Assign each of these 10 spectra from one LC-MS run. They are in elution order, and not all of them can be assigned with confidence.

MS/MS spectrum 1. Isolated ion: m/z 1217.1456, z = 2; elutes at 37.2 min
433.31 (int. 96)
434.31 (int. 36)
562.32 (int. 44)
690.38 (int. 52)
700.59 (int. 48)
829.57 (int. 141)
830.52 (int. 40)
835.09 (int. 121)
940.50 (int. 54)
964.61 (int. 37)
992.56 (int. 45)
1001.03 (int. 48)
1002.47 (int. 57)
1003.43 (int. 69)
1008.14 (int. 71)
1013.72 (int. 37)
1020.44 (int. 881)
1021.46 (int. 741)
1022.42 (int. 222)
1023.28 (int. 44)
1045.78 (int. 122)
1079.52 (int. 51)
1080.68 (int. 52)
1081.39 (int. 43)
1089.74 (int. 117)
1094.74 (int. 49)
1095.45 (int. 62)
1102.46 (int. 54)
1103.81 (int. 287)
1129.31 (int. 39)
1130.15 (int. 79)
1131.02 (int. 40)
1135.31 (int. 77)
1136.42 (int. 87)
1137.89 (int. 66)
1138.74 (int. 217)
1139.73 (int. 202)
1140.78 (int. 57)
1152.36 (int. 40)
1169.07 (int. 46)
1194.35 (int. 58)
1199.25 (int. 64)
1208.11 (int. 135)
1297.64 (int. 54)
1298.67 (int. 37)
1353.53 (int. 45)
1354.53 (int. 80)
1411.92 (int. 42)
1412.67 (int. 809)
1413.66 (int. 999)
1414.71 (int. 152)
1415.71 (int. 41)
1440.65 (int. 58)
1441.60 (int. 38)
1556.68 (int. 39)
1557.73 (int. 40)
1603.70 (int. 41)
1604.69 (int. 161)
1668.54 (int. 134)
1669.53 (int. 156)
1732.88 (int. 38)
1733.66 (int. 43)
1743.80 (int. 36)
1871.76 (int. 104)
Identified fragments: {"433.31": "y2", "434.31": "y2 13C", "562.32": "y3", "690.38": "y4", "700.59": "b2", "829.57": "b3", "830.52": "b3 13C", "964.61": "a4", "992.56": "b4", "1002.47": "y7-H2O", "1003.43": "y7-NH3", "1020.44": "y7", "1045.78": "y14^2+", "1079.52": "b5", "1138.74": "a6", "1297.64": "b7", "1298.67": "b7 13C", "1353.53": "y10", "1412.67": "b8", "1440.65": "y11", "1441.60": "y11 13C", "1556.68": "b10", "1557.73": "b10 13C", "1603.70": "y12", "1732.88": "y13"}
Top candidate: [TMT6plex]-LK[TMT6plex]EYSSMDGSWQEGK[TMT6plex] as its M+1 isotope
ID confidence: almost certain

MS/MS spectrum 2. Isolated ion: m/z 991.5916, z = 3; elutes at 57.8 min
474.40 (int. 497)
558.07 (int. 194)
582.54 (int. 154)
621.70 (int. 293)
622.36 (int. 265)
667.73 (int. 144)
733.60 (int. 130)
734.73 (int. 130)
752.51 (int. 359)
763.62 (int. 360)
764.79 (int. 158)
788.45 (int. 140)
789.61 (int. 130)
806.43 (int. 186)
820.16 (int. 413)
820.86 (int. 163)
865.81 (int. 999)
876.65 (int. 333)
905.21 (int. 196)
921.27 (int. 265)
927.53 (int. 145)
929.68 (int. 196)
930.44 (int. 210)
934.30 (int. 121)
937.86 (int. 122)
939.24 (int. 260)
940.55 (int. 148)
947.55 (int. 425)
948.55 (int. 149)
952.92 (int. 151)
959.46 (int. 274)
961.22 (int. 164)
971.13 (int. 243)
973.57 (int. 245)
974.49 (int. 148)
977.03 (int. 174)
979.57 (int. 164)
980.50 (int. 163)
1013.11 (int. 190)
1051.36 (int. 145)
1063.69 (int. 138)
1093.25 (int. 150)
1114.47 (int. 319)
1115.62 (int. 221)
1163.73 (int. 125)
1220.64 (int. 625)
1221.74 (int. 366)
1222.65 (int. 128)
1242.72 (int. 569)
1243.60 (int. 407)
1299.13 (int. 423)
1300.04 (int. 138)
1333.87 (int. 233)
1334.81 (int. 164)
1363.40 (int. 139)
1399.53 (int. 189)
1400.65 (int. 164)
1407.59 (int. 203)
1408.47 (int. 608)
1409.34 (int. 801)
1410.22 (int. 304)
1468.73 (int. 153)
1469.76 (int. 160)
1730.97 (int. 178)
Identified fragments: {"474.40": "y4^2+", "558.07": "b9^2+", "582.54": "y6^2+", "621.70": "b10^2+", "733.60": "y2", "734.73": "b12^2+", "752.51": "y10^2+", "763.62": "b13^2+", "788.45": "b5", "820.16": "b14^2+", "865.81": "y12^2+", "876.65": "b15^2+", "905.21": "b16^2+", "929.68": "y13^2+", "930.44": "b7", "947.55": "y4", "948.55": "y4 13C", "1013.11": "b18^2+", "1063.69": "b19^2+", "1114.47": "b9", "1115.62": "b9 13C", "1163.73": "y6", "1220.64": "y7", "1221.74": "y7 13C", "1242.72": "b10", "1243.60": "b10 13C", "1299.13": "b21^2+", "1333.87": "y8", "1334.81": "y8 13C", "1468.73": "b12", "1469.76": "b12 13C"}
Top candidate: [TMT6plex]-RSVSEAALAQPEGLLGTDTLK[TMT6plex]K[TMT6plex] as its M+1 isotope
ID confidence: almost certain

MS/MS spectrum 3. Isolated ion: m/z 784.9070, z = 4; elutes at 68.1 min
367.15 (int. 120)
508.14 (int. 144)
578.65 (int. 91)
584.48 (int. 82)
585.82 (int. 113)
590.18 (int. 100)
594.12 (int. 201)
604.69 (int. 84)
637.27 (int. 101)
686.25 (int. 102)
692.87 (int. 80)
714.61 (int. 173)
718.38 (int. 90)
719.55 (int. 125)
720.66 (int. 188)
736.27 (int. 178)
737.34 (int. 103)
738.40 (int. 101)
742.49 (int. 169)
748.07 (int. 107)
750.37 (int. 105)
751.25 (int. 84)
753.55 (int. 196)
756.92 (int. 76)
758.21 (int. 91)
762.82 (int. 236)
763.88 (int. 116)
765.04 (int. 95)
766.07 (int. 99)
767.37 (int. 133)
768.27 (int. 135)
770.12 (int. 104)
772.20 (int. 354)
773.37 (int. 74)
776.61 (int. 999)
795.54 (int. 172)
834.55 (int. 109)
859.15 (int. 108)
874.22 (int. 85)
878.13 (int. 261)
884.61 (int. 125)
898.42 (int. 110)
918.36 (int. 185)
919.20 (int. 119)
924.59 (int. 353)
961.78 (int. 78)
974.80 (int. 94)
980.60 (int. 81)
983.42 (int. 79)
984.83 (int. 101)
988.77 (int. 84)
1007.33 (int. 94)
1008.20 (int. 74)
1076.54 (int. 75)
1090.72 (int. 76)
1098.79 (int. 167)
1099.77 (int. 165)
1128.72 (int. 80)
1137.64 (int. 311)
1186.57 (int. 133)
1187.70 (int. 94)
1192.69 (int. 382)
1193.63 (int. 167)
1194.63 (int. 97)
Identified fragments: {"367.15": "b1", "508.14": "y3", "637.27": "y4", "736.27": "b5", "737.34": "b5 13C", "750.37": "y5", "795.54": "y12^2+", "924.59": "y23^3+", "1076.54": "b8-H2O", "1090.72": "y8"}
Top candidate: [TMT6plex]-HPNGTQETILLNHTFNET[Dehydrated]QIEWFR
ID confidence: less likely
Other contenders: [TMT6plex]-HPNGTQET[Dehydrated]ILLNHTFNETQIEWFR [less likely]; [TMT6plex]-HPNGTQETILLNHT[Dehydrated]FNETQIEWFR [less likely]; [TMT6plex]-HPNGTQE[Dehydrated]TILLNHTFNETQIEWFR [less likely]
Too few site-determining ions to place the modification firmly.

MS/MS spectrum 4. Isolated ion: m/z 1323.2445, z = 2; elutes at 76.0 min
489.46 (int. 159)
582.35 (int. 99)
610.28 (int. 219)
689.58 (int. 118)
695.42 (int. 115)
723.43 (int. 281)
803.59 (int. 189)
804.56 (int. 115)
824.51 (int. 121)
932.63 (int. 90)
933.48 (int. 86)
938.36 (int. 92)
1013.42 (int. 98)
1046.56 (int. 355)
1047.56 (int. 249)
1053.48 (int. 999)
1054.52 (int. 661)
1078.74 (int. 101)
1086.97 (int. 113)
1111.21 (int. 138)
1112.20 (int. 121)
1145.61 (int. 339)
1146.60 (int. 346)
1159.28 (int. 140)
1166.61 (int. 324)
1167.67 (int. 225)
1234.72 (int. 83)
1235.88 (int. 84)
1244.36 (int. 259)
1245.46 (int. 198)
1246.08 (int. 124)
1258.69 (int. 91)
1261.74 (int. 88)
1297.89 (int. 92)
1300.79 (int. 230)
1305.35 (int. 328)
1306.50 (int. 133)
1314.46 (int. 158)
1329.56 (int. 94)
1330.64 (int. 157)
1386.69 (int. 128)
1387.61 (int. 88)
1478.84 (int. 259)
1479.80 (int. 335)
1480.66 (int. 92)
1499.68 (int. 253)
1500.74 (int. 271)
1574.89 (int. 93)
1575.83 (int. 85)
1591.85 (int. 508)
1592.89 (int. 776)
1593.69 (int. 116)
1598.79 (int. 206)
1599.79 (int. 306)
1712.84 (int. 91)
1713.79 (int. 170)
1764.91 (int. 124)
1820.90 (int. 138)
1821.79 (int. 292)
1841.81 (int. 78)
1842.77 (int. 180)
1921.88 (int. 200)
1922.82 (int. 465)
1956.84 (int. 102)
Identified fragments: {"582.35": "a4", "610.28": "b4", "695.42": "a5", "723.43": "b5", "803.59": "y5", "804.56": "y5 13C", "824.51": "b6", "932.63": "y6", "938.36": "b8", "1046.56": "y7", "1047.56": "y7 13C", "1053.48": "b9", "1054.52": "b9 13C", "1078.74": "b19^2+", "1145.61": "y8", "1166.61": "b10", "1167.67": "b10 13C", "1258.69": "y9", "1329.56": "b11", "1386.69": "b12", "1387.61": "b12 13C", "1478.84": "y11", "1499.68": "b13", "1500.74": "b13 13C", "1574.89": "y12-NH3", "1575.83": "y12-NH3 13C", "1591.85": "y12", "1598.79": "b14", "1712.84": "b15", "1820.90": "y15", "1841.81": "b16", "1921.88": "y16"}
Top candidate: [TMT6plex]-VGSHITGGDIYGIVNENSLIK[TMT6plex] as its M+1 isotope
ID confidence: highly likely

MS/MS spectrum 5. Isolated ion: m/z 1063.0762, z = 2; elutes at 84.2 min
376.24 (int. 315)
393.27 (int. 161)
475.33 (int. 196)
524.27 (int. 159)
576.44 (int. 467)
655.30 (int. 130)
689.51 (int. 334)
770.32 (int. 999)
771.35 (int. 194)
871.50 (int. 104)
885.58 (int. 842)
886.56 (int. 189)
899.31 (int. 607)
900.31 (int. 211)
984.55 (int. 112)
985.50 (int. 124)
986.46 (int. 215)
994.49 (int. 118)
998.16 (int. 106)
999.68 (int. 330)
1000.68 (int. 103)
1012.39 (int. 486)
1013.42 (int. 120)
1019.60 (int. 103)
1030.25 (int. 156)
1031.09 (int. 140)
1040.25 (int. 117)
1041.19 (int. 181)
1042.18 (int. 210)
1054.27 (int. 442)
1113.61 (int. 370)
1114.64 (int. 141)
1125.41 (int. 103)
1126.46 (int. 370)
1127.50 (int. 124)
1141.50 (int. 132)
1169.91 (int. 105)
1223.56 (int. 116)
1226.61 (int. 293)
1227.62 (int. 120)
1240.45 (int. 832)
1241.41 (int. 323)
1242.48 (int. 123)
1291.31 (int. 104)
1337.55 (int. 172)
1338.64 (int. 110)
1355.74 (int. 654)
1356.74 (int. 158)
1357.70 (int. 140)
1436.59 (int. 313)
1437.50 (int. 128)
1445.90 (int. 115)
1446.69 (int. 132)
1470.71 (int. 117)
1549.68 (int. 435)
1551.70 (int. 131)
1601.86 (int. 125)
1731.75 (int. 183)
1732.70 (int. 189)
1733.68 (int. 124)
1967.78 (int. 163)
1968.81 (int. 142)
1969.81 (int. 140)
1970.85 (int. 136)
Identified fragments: {"376.24": "y1", "393.27": "b1", "475.33": "y2", "524.27": "b2", "576.44": "y3", "655.30": "b3", "689.51": "y4", "770.32": "b4", "771.35": "b4 13C", "885.58": "y6", "886.56": "y6 13C", "899.31": "b5", "900.31": "b5 13C", "994.49": "b6-H2O", "999.68": "y7", "1000.68": "y7 13C", "1012.39": "b6", "1013.42": "b6 13C", "1054.27": "precursor-H2O^2+", "1113.61": "y8", "1114.64": "y8 13C", "1126.46": "b7", "1127.50": "b7 13C", "1223.56": "b8-NH3", "1226.61": "y9", "1227.62": "y9 13C", "1240.45": "b8", "1241.41": "b8 13C", "1337.55": "b9", "1338.64": "b9 13C", "1355.74": "y10", "1356.74": "y10 13C", "1436.59": "b10", "1437.50": "b10 13C", "1470.71": "y11", "1549.68": "b11", "1601.86": "y12", "1731.75": "b13-H2O", "1732.70": "b13-H2O 13C"}
Top candidate: [TMT6plex]-YMMDEINNPVLTVK[TMT6plex]
ID confidence: almost certain

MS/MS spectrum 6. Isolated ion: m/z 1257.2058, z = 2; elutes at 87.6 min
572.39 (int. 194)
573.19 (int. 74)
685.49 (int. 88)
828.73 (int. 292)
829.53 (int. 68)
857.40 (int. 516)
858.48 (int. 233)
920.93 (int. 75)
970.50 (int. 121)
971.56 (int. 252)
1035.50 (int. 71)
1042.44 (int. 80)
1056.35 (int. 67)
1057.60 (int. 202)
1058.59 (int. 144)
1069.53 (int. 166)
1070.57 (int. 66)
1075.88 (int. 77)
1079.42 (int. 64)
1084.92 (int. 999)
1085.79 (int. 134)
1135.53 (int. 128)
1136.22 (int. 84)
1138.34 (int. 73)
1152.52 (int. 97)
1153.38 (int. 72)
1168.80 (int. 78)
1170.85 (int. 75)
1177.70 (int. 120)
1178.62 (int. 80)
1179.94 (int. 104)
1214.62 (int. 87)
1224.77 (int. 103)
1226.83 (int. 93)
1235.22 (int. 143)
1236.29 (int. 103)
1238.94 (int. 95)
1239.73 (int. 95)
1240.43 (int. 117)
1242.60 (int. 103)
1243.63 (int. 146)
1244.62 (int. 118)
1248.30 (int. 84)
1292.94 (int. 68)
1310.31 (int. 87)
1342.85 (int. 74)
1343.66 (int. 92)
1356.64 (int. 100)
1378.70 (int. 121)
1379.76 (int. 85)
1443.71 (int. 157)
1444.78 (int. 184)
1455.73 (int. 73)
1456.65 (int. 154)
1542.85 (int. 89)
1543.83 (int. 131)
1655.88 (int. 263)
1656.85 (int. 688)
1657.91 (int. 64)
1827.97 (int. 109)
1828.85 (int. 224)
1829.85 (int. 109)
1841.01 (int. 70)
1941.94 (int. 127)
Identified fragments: {"572.39": "b3", "685.49": "b4", "828.73": "y12^2+", "857.40": "b6", "858.48": "b6 13C", "970.50": "b7", "1035.50": "y16^2+", "1057.60": "y6", "1058.59": "y6 13C", "1069.53": "b8", "1070.57": "b8 13C", "1084.92": "y17^2+", "1152.52": "b9-H2O", "1153.38": "b9-H2O 13C", "1243.63": "y8", "1244.62": "y8 13C", "1342.85": "y9", "1443.71": "y10", "1455.73": "b12", "1542.85": "y11", "1655.88": "y12", "1827.97": "y14"}
Top candidate: [TMT6plex]-DVQIGDIVTVGEC[Nethylmaleimide]RPLSK[TMT6plex] as its M+1 isotope
ID confidence: almost certain

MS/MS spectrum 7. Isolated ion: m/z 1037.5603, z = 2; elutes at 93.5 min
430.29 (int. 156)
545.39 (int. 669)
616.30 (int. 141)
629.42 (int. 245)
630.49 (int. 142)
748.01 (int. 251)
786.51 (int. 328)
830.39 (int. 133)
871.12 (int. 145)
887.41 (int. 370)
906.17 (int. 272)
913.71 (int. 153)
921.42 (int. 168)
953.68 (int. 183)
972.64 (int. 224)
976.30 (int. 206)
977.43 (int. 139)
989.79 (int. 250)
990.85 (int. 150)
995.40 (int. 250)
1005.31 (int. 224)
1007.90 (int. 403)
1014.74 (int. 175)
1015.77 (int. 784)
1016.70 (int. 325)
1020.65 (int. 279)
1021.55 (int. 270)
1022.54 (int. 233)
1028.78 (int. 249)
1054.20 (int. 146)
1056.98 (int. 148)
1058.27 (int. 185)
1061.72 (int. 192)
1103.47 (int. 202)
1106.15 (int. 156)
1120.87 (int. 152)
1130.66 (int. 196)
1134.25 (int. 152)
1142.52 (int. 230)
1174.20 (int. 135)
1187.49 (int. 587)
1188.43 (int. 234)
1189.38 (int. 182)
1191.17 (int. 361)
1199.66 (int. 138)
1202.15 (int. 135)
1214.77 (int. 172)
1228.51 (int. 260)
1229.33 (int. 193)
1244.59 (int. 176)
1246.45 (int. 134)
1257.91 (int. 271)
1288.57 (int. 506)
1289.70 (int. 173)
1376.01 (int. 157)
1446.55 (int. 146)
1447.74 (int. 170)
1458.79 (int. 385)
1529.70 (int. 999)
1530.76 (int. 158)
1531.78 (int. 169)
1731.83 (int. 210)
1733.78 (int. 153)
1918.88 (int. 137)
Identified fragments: {"430.29": "b2", "616.30": "b4", "786.51": "b6", "830.39": "y7", "887.41": "b7", "977.43": "y8", "1028.78": "precursor-H2O^2+", "1187.49": "y10", "1188.43": "y10 13C", "1244.59": "b10", "1288.57": "y11", "1289.70": "y11 13C", "1458.79": "y13", "1529.70": "y14", "1530.76": "y14 13C", "1731.83": "y16"}
Top candidate: [TMT6plex]-LSDAGITPLFLT[Dehydrated]SQEDR
ID confidence: less likely
Other contenders: [TMT6plex]-LSDAGITPLFLTSQED[Dehydrated]R [less likely]; [TMT6plex]-LSDAGITPLFLTS[Dehydrated]QEDR [less likely]; [TMT6plex]-LSDAGITPLFLTSQE[Dehydrated]DR [less likely]
Too few site-determining ions to place the modification firmly.

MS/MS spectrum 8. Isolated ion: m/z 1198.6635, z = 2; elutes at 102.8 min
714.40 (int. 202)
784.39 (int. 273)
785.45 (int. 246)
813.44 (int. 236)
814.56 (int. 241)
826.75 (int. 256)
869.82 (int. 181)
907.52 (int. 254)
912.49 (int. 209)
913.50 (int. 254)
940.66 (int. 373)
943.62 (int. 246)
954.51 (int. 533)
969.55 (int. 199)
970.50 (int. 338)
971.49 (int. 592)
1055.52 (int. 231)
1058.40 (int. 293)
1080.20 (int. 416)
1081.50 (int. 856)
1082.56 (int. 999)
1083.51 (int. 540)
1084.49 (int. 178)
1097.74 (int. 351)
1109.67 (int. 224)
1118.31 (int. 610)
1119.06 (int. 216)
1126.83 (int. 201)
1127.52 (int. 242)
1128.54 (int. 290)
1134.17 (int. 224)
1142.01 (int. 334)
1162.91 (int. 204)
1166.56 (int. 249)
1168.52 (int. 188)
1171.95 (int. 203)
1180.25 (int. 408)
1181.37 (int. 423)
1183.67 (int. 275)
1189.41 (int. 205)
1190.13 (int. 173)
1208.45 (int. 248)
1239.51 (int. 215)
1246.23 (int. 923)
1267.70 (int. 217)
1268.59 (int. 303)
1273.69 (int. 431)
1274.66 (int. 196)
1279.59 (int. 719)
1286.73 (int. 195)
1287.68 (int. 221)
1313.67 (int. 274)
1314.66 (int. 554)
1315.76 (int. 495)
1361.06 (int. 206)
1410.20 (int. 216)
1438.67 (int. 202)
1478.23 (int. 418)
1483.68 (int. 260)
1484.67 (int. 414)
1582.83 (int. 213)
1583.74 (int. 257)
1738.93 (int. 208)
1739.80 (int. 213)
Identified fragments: {"714.40": "b5", "813.44": "b6", "912.49": "b7", "1081.50": "y10", "1109.67": "b9-H2O", "1127.52": "b9", "1267.70": "y11", "1313.67": "b10"}
Top candidate: [TMT6plex]-GEQLGVVTNWPPSLEAALQR as its M+2 isotope
ID confidence: about even
Other contenders: [TMT6plex]-GEQLGVVTNWPPSLEAALQ[Deamidated]R as its M+1 isotope [less likely]; [TMT6plex]-GEQLGVVTN[Deamidated]WPPSLEAALQR as its M+1 isotope [less likely]
Either deamidation, or the instrument picked a heavier isotope.

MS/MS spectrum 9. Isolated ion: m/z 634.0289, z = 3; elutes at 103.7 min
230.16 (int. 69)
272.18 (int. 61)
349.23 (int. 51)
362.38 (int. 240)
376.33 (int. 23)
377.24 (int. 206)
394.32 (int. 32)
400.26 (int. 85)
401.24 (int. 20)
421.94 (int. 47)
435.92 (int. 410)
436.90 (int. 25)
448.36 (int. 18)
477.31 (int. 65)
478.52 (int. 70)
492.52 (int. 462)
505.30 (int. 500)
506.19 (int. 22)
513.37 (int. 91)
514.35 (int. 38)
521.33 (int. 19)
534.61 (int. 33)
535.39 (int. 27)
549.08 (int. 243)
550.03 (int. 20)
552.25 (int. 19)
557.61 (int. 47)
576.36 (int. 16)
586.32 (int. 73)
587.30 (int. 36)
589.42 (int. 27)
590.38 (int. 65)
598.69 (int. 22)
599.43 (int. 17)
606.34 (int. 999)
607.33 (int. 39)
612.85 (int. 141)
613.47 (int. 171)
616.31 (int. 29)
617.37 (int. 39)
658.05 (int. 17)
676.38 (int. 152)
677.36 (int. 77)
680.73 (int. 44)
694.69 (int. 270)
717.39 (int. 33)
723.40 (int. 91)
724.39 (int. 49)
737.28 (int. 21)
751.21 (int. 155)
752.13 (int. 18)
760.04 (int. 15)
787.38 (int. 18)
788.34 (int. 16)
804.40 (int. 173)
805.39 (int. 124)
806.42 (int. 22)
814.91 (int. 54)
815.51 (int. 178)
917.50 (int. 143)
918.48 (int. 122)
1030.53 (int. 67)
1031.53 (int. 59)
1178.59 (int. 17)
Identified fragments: {"272.18": "y2", "362.38": "b4^2+", "400.26": "y3", "401.24": "y3 13C", "435.92": "b5^2+", "492.52": "b6^2+", "513.37": "y4", "514.35": "y4 13C", "549.08": "b7^2+", "586.32": "b3", "587.30": "b3 13C", "589.42": "y9^2+", "612.85": "b8^2+", "676.38": "y5", "677.36": "y5 13C", "694.69": "b9^2+", "723.40": "b4", "724.39": "b4 13C", "751.21": "b10^2+", "804.40": "y6", "814.91": "b11^2+", "917.50": "y7", "1030.53": "y8"}
Top candidate: [TMT6plex]-NLEHFLLQYLQPR
ID confidence: almost certain

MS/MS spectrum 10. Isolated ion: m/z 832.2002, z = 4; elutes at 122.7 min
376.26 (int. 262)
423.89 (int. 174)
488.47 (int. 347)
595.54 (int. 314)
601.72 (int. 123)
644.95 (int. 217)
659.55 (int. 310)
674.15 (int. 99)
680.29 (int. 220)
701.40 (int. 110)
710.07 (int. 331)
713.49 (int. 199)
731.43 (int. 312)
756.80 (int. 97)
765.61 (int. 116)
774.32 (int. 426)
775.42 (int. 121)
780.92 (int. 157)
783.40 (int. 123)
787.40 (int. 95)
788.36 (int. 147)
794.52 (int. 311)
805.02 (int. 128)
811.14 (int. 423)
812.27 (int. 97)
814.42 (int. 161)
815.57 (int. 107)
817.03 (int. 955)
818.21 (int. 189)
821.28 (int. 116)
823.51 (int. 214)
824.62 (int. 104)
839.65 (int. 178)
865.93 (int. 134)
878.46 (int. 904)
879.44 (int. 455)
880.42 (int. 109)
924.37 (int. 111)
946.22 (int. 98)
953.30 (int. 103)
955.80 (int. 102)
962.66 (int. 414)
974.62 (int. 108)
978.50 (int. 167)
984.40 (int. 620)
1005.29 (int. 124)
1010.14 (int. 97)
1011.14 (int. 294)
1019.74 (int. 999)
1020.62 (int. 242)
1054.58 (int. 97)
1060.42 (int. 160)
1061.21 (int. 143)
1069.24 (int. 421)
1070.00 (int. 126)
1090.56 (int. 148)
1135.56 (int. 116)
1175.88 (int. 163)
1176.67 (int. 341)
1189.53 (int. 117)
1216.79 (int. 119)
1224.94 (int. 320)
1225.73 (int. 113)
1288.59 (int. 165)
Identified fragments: {"376.26": "y1", "423.89": "y3^2+", "488.47": "y4^2+ or b7^2+", "659.55": "y7^2+", "710.07": "y8^2+", "713.49": "b5-H2O", "731.43": "b5", "878.46": "b6", "879.44": "b6 13C", "1090.56": "b8", "1189.53": "b9"}
Top candidate: [TMT6plex]-DVSSLFPDVVNC[Nethylmaleimide]M[Oxidation]QTDNLELK[TMT6plex]K[TMT6plex] as its M+2 isotope
ID confidence: almost certain

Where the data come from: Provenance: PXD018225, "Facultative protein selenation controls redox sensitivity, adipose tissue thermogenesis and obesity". The sample was taken from Mus musculus. The proteins were cleaved with trypsin. Instrument: LTQ Orbitrap Velos; fragmentation: CID. Fragment masses are of low resolution, good to about 0.5 m/z.